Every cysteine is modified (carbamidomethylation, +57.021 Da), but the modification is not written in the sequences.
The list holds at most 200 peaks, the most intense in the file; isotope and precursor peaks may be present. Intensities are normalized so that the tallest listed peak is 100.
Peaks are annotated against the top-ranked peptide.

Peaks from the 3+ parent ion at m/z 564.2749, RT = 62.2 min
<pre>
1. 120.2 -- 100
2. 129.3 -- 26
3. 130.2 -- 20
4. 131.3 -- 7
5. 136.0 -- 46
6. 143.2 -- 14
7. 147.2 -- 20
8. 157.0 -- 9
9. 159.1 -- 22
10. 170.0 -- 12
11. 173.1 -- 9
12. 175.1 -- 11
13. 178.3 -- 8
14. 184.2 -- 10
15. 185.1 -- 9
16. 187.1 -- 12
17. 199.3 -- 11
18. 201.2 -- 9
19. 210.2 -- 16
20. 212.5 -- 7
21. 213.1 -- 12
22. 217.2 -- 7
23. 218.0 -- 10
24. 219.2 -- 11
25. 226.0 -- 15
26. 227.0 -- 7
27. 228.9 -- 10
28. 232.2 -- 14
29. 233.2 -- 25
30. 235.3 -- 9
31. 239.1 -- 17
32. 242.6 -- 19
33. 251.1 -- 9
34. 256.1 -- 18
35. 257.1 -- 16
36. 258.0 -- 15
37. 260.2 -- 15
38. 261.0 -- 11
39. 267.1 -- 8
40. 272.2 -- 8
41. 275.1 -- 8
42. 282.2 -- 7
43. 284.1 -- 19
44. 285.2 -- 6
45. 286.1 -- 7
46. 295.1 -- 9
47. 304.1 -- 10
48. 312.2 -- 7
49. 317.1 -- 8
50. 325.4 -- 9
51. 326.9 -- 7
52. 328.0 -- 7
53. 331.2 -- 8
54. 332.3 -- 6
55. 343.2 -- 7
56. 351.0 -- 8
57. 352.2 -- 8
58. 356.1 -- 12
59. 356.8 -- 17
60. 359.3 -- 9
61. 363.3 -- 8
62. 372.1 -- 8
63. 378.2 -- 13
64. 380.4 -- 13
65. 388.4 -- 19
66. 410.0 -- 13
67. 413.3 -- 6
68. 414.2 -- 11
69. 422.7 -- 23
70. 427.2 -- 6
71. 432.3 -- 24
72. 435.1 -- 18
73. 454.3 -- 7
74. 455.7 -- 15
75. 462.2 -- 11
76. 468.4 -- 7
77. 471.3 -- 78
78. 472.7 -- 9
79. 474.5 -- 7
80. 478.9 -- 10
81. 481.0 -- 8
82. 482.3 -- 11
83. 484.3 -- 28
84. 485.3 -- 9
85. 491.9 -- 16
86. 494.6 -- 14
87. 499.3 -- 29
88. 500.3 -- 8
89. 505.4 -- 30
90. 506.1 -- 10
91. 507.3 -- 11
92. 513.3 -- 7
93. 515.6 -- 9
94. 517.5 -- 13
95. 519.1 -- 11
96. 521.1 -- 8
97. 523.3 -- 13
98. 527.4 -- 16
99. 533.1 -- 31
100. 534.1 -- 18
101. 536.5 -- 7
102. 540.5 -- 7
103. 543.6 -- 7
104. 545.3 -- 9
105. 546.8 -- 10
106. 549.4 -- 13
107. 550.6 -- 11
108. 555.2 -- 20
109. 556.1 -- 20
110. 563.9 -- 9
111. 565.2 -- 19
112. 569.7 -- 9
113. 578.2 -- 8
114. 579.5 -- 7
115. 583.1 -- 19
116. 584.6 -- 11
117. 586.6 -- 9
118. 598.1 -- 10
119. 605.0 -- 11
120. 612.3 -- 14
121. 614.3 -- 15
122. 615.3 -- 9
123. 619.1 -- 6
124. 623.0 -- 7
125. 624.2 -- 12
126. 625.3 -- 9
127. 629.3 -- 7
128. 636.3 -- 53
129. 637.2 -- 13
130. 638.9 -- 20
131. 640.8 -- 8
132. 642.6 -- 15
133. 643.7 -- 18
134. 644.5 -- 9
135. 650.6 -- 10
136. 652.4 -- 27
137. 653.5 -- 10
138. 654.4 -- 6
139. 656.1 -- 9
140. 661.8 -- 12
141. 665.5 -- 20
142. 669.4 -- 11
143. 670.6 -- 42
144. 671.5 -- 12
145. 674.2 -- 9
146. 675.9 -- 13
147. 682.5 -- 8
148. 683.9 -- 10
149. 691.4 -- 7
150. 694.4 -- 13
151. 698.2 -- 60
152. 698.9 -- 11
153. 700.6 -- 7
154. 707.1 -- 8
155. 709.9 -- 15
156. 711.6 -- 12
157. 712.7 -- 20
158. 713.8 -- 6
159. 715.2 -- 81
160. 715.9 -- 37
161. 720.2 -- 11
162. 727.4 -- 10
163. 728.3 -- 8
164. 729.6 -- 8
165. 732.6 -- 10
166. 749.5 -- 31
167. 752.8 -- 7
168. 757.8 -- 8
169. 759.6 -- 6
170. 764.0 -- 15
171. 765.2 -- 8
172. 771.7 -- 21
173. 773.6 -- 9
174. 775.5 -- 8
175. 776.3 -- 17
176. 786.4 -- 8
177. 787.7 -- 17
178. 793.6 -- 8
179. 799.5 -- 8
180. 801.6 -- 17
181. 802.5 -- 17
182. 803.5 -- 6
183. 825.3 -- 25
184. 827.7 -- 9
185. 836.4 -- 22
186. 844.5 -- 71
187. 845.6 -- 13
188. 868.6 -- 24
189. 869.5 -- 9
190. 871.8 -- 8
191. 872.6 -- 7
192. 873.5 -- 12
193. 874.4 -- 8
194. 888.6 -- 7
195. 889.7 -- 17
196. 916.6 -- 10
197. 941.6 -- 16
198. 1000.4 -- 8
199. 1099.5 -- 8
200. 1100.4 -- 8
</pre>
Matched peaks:
* 147.2 = y1 +K
* 549.4 = y4 +NCQ
* 636.3 = y5 +S
* 749.5 = y6 +I
* 836.4 = y7 +S
* 802.5 = y14++
* 159.1 = b2 +SA
* 260.2 = b3 +T
* 432.3 = b5 +TA
* 545.3 = b6 +I
* 343.2 = b4-H2O
* 414.2 = b5-H2O
* 232.2 = a3
* 120.2 = imm F
* 136.0 = imm Y
* 637.2 = y5 iso1
Plausible peptides:
#1 SATTAIFYSISNCQK [99%]
Formula: C73H115N19O25S
Intensity explained: 15%
Bond coverage: 10 of 14
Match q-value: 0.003
Neutral mass: 1689.803 Da
Order taken from the database: T4-A5, F7-Y8, N12-Q14

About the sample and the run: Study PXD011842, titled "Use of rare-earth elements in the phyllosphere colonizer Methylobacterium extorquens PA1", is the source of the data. The sample was taken from Methylorubrum extorquens PA1. Sample details: strain: PA1; material: bacterial cells. Digestion enzyme: trypsin. Fragmentation: HCD; instrument: Orbitrap Fusion. Fragments were measured at unit resolution, so match them within 0.5 m/z.